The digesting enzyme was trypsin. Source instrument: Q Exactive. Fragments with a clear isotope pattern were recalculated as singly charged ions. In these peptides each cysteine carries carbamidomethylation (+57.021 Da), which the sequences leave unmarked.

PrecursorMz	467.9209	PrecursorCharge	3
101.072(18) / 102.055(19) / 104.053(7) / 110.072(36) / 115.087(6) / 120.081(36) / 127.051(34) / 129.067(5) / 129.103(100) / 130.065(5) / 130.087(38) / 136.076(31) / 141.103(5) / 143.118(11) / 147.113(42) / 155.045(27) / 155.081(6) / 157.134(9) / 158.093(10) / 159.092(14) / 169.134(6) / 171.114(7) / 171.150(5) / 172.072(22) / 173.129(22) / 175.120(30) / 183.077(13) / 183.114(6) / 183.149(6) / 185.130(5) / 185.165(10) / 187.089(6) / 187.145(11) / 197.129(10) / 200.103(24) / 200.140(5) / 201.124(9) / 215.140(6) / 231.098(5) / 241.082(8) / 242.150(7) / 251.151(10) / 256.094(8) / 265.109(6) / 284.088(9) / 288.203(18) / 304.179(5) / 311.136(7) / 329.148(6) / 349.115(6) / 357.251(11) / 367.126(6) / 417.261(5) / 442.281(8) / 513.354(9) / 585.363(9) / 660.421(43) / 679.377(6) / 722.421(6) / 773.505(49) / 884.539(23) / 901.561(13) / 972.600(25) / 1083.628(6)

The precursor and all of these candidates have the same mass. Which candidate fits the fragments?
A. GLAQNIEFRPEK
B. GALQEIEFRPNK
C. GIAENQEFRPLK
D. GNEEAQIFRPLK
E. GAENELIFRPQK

The answer is D. b and y ions matched to peaks: 3 for A, 3 for B, 6 for C, 8 for D and 3 for E.

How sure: firm
Fragment annotation: 147.113 (y1) | 357.251 (y3) | 513.354 (y4) | 660.421 (y5) | 773.505 (y6) | 901.561 (y7) | 972.600 (y8) | 172.072 (b2) | 129.103 (y1-H2O) | 130.087 (y1-NH3) | 884.539 (y7-NH3) | 1083.628 (y9-H2O) | 155.045 (b2-NH3) | 284.088 (b3-NH3) | 311.136 (internal EAQ-H2O) | 329.148 (internal EAQ) | 417.261 (internal IFR) | 101.072 (Imm-Q) | 102.055 (Imm-E) | 120.081 (Imm-F)